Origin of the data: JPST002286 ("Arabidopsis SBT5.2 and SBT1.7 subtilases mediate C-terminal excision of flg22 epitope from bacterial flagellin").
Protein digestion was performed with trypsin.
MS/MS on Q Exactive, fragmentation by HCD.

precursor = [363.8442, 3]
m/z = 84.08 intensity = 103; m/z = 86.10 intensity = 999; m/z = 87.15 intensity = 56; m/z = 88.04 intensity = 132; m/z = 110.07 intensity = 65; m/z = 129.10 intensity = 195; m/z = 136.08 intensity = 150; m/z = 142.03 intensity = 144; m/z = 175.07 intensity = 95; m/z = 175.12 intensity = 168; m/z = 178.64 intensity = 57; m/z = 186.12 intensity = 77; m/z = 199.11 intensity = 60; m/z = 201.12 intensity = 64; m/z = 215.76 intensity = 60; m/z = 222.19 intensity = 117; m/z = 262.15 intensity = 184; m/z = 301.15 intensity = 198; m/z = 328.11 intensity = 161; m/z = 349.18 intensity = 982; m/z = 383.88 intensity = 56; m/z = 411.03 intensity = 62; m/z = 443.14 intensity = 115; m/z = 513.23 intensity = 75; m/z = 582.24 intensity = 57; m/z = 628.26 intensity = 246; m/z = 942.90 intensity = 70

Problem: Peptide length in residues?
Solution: The peptide has 10 residues.

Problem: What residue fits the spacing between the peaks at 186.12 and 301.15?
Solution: The two peaks differ by 115.03; this matches aspartate (D), residue mass 115.03.

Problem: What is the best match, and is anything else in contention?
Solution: GKDPDDLSSR, 99%

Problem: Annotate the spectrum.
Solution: 84.08 immonium K-NH3, 86.10 immonium L/I, 88.04 immonium D, 175.07 int. SS, 175.12 y1, 186.12 b2, 201.12 int. LS, 262.15 y2, 301.15 b3, 328.11 int. DPD, 349.18 y3, 443.14 int. DPDD, 513.23 b5, 628.26 b6

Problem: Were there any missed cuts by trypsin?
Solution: 1 missed, following K2.

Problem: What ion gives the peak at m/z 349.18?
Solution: mz=349.18; ion=y3; description=the last 3 residues (SSR), charge 1+

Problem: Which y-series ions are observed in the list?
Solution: y1, y2 and y3.